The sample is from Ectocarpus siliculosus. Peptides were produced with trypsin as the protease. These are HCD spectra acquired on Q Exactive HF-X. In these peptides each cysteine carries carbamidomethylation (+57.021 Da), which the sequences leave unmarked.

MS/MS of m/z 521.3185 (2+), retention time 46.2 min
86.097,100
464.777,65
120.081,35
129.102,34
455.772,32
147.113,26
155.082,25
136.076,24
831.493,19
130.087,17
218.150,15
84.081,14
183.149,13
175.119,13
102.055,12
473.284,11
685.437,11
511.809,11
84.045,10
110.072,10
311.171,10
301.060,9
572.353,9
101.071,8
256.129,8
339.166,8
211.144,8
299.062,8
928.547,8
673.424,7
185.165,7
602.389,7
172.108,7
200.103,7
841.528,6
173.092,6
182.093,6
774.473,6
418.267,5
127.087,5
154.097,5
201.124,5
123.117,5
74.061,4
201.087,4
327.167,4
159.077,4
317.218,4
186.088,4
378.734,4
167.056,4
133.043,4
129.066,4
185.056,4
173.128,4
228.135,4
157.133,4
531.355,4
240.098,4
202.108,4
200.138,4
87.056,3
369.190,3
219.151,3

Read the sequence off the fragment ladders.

With m/z 521.3185 and charge 2+, the precursor has a neutral mass of 1040.622 Da.

From a start of water plus a proton (19.018), the y ions read from the C-terminal end:
y1 147.113: +128.095 = K
y2 218.150: +71.037 = A
y3 317.218: +99.068 = V
y4 418.267: +101.049 = T
y5 531.355: +113.088 = L/I
y6 602.389: +71.034 = A
y7 673.424: +71.035 = A
y8 774.473: +101.049 = T
y9 831.493: +57.020 = G
y10 928.547: +97.054 = P
From the last y ion to the whole peptide (MH+): 113.08 = L/I

Assigned peptide IPGTAALTVAK, theoretical mass 1040.623 Da. The steps do not tell L from I, so the letters chosen there are not shown by the ladders.

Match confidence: firm, 99%
Fragment matches: imm T = 74.061, imm K-NH3 = 84.081, imm L/I = 86.097, PG-CO internal = 127.087, y1-H2O+ = 129.102, y1-NH3+ = 130.087, y1+ = 147.113, PG internal = 155.082, GT internal = 159.077, TA internal = 173.092, a2+ = 183.149, y2-H2O+ = 200.138, y2-NH3+ = 201.124, b2+ = 211.144, y2+ = 218.150, PGT internal = 256.129, y3+ = 317.218, PGTA internal = 327.167, y8-H2O++ = 378.734, y4+ = 418.267, y10-H2O++ = 455.772, y10++ = 464.777, y5+ = 531.355, y6+ = 602.389, y7+ = 673.424, y8+ = 774.473, y9+ = 831.493, y10+ = 928.547